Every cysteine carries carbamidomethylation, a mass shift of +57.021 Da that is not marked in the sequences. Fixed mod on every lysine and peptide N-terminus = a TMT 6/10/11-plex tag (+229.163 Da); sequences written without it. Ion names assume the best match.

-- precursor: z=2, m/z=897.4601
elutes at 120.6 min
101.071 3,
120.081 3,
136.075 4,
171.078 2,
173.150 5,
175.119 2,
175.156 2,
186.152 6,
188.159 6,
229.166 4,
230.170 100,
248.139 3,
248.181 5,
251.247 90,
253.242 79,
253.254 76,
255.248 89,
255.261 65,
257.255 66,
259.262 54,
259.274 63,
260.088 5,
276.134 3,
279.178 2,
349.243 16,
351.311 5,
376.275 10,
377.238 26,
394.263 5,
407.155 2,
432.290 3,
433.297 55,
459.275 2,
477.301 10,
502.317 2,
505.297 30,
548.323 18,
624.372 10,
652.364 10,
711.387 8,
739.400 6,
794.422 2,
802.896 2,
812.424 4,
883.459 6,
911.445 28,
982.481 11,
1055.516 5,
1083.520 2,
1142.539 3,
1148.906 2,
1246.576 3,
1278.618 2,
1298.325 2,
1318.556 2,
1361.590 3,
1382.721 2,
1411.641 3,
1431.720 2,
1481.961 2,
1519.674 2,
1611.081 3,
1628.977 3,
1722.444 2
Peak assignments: 376.275 = y1; 433.297 = y2; 548.323 = y3; 711.387 = y4; 812.424 = y5; 1055.516 = y8; 1142.539 = y9; 377.238 = b1; 505.297 = b2; 652.364 = b3; 739.400 = b4; 911.445 = b6; 982.481 = b7; 1083.520 = b8; 794.422 = y5-H2O; 349.243 = a1; 477.301 = a2; 624.372 = a3; 260.088 = int SGD; 407.155 = int FSGD; 101.071 = immonium Q; 120.081 = immonium F; 136.075 = immonium Y; 230.170 = tag ion
Candidate: FQFSGDATYN[Deamidated]GK
Est. probability: 0.99
Modified residues: deamidation on N10
Chemical formula: C76[13C]8H122N16[15N]2O25
Theoretical neutral mass: 1792.9038 Da
Mass error: +1.1 ppm
Bond coverage: 10 of 11
Protein's organism: Mytilus galloprovincialis
Measured neutral mass: 1792.906 Da

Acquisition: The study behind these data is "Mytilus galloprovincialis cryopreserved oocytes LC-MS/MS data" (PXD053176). The sample was sourced from Mytilus galloprovincialis. The sample: material: oocytes; multiplexed conditions: seawater control, DMSO 1.5 M, ethylene glycol 1.5 M, each cryoprotectant with flash freezing or monitored slow freezing; fraction: 5. Digestion protease: trypsin. Data were collected on LTQ Orbitrap Elite.